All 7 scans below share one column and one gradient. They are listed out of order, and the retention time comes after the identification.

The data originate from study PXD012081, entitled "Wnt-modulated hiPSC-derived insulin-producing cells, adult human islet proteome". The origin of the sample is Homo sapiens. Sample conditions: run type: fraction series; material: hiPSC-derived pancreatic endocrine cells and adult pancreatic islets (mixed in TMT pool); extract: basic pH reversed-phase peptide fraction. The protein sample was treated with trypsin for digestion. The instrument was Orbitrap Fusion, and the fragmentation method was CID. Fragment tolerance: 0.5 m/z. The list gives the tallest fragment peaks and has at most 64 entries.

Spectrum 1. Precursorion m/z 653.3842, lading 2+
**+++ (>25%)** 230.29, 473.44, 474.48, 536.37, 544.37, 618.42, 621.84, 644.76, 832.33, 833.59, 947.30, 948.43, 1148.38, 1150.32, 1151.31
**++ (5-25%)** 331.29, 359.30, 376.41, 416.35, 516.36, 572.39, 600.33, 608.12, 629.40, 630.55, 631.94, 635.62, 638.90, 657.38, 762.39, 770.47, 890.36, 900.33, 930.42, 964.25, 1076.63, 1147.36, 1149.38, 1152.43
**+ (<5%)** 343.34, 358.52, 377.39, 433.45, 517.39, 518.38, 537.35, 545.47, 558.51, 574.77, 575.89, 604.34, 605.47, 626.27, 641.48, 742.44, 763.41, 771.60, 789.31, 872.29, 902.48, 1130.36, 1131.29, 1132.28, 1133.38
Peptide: (tmt)-EGQLLC(cam)K(tmt), probability 0.98
Peak annotations: 376.41: y1; 536.37: y2; 762.39: y4; 947.30: y6; 359.30: b1; 416.35: b2; 544.37: b3; 657.38: b4; 770.47: b5; 930.42: b6; 331.29: a1; 516.36: a3; 629.40: a4; 742.44: a5; 902.48: a6; 644.76: prec-18^2+; 377.39: y1 13C; 537.35: y2 13C; 545.47: b3 13C; 763.41: y4 13C; 771.60: b5 13C; 948.43: y6 13C
Recorded at 64.5 min

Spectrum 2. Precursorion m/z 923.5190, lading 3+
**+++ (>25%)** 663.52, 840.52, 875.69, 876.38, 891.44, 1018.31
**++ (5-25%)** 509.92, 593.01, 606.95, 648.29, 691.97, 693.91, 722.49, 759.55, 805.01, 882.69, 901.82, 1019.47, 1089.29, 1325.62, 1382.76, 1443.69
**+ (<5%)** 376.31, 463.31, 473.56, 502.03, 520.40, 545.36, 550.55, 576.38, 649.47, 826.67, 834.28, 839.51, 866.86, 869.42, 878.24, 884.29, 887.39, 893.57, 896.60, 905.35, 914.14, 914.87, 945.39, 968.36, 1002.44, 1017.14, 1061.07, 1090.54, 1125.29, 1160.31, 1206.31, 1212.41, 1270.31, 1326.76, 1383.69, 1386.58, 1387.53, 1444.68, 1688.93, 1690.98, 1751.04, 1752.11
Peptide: (tmt)-K(tmt)ASAEGPLLGPEAAPSGEGAGSK(tmt), probability 0.99
Peak annotations: 463.31: y2; 520.40: y3; 648.29: y5; 834.28: y7; 1018.31: y9; 545.36: y10^2+; 1160.31: y11; 1386.58: y13; 693.91: y13^2+; 1443.69: y14; 722.49: y14^2+; 945.39: b5; 1002.44: b6; 606.95: b8^2+; 1325.62: b9; 663.52: b9^2+; 1382.76: b10; 691.97: b10^2+; 805.01: b12^2+; 840.52: b13^2+; 1751.04: b14; 876.38: b14^2+; 1061.07: b18^2+; 1125.29: b20^2+; 866.86: b14-18^2+; 1089.29: y10 or b19^2+; 1019.47: y9 13C; 1326.76: b9 13C; 1383.69: b10 13C; 1387.53: y13 13C; 1444.68: y14 13C; 1752.11: b14 13C
Recorded at 92.0 min

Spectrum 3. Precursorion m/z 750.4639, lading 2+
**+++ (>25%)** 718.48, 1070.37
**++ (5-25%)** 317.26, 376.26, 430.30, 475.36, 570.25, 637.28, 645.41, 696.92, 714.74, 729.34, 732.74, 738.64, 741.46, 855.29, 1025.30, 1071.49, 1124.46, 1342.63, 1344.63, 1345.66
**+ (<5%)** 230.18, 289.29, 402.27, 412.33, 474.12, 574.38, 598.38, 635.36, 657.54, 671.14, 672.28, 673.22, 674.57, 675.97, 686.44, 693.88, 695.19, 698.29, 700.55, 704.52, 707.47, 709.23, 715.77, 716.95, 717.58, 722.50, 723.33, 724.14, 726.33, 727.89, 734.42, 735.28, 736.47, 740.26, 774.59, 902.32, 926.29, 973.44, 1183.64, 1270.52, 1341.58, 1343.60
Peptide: (tmt)-SLPAQEAVVK(tmt), probability 0.99
Peak annotations: 376.26: y1; 475.36: y2; 574.38: y3; 645.41: y4; 774.59: y5; 973.44: y7; 1070.37: y8; 1183.64: y9; 317.26: b1; 430.30: b2; 598.38: b4; 726.33: b5; 855.29: b6; 926.29: b7; 1124.46: b9; 412.33: b2-18; 709.23: b5-17; 289.29: a1; 402.27: a2; 570.25: a4; 741.46: prec-18^2+; 1071.49: y8 13C
Recorded at 80.0 min

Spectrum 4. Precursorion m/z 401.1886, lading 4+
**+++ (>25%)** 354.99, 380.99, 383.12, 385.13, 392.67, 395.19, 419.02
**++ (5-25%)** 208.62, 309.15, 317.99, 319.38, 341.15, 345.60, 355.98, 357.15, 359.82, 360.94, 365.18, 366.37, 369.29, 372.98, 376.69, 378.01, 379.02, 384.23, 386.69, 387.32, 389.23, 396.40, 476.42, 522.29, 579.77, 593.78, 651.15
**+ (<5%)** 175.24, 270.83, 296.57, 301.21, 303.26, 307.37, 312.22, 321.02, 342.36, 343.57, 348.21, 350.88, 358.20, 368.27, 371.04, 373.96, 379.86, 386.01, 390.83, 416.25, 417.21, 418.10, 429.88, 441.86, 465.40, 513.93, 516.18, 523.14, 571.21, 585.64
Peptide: (tmt)-YEENM(ox)HHPGSR, probability 0.95
Peak annotations: 175.24: y1; 416.25: y4; 208.62: y4^2+; 345.60: y6^2+; 419.02: y7^2+; 317.99: y8^3+; 360.94: y9^3+; 522.29: b2; 593.78: b7^2+; 523.14: b2 13C
Recorded at 7.6 min

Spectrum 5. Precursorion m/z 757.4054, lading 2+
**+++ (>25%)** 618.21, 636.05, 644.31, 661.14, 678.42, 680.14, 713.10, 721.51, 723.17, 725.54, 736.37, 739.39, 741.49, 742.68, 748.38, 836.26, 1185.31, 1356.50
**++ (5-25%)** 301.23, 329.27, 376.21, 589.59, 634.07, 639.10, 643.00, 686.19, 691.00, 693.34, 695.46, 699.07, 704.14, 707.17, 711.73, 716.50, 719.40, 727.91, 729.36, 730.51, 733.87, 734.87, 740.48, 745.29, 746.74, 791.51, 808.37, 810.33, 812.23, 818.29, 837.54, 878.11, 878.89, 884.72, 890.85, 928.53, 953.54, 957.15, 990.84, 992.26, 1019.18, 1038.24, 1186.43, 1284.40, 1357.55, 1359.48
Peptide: (tmt)-VFC(cam)SLPYSVGR, probability 0.99
Peak annotations: 678.42: y6; 878.11: y8; 1038.24: y9; 1185.31: y10; 329.27: b1; 636.05: b3; 723.17: b4; 836.26: b5; 661.14: y6-17; 618.21: b3-18; 818.29: b5-18; 301.23: a1; 748.38: prec-18^2+; 1186.43: y10 13C
Recorded at 131.8 min

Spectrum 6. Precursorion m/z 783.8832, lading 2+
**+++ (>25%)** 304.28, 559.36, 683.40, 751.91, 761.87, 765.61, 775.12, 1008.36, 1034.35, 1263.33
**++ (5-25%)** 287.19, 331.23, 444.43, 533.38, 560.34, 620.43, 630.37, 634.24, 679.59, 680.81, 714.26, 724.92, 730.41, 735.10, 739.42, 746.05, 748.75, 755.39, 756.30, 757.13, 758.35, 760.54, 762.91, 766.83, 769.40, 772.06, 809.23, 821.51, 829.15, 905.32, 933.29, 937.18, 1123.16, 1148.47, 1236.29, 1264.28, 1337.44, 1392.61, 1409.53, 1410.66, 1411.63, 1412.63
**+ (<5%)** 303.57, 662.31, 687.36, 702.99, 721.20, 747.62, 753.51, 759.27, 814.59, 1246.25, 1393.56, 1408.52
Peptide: (tmt)-TLDAQFENDER, probability 0.99
Peak annotations: 304.28: y2; 533.38: y4; 662.31: y5; 809.23: y6; 937.18: y7; 1008.36: y8; 1236.29: y10; 331.23: b1; 444.43: b2; 559.36: b3; 630.37: b4; 758.35: b5; 905.32: b6; 1034.35: b7; 1148.47: b8; 1263.33: b9; 1392.61: b10; 287.19: y2-17; 730.41: a5; 775.12: prec-18^2+; 560.34: b3 13C; 759.27: b5 13C; 1264.28: b9 13C; 1393.56: b10 13C
Recorded at 53.8 min

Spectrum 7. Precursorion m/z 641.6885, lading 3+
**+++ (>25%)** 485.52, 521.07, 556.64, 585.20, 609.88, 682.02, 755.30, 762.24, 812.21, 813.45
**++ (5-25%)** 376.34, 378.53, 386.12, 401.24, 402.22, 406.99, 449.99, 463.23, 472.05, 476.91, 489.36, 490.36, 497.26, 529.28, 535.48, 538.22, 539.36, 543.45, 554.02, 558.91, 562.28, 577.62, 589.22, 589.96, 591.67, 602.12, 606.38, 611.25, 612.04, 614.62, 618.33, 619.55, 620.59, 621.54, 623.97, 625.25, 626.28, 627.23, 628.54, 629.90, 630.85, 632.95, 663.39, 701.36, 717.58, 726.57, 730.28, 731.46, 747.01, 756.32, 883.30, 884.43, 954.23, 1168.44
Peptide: (tmt)-VTLVQQAAAGPEGAPER, probability 0.99
Peak annotations: 401.24: y3; 472.05: y4; 529.28: y5; 755.30: y7; 812.21: y8; 406.99: y8^2+; 883.30: y9; 954.23: y10; 577.62: y12^2+; 543.45: b3; 485.52: b7^2+; 521.07: b8^2+; 556.64: b9^2+; 1168.44: b10; 585.20: b10^2+; 726.57: b13^2+; 762.24: b14^2+; 682.02: y14-18^2+; 756.32: y7 13C
Recorded at 90.9 min